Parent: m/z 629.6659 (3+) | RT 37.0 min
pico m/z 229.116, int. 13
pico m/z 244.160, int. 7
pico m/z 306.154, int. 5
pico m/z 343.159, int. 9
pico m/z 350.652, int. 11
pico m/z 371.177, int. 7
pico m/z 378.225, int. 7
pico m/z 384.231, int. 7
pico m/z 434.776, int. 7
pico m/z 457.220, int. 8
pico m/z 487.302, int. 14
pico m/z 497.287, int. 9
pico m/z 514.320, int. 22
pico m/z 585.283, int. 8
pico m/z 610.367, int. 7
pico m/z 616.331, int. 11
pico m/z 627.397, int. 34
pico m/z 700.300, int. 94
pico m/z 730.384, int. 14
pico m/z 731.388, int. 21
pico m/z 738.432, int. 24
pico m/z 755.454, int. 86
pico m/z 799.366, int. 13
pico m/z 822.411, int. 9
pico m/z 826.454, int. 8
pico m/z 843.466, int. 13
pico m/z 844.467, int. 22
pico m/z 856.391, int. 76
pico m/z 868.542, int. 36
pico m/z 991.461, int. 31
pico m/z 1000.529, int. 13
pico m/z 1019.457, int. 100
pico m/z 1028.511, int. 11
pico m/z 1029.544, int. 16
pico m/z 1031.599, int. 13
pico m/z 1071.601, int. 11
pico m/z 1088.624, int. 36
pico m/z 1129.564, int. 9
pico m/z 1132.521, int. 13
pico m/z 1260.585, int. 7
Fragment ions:
y5	627.397
y6 +Q	755.454
y6++	378.225
y7 +I	868.542
y7++	434.776
y8 +Y	1031.599
y9 +G	1088.624
b4	457.220
b4++	229.116
b5 +Q	585.283
b6 +D	700.300
b6++	350.652
b7 +V	799.366
b8 +G	856.391
b9 +Y	1019.457
b10 +I	1132.521
b11 +Q	1260.585
b14++ +LNR	822.411
y4-NH3	497.287
y5-NH3	610.367
y6-NH3	738.432
y9-NH3	1071.601
a9	991.461
internal QDV	343.159
Best hit: RGENQDVGYIQLNRPK
Assignment confidence: very high
PTMs: none
Chemical formula: C80H131N27O26
Cleavages seen: 9 of 15
Observed mass: 1885.976 Da

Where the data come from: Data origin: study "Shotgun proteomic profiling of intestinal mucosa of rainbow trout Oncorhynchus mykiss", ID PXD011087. The sample was obtained from Oncorhynchus mykiss. Conditions of this sample: material: posterior intestinal mucosa; treatment: mock exposure (sterile tryptic soya broth); time: 3 days post exposure; extract: FASP tryptic digest. Enzyme used for proteolysis: trypsin. Instrument: TripleTOF 5600.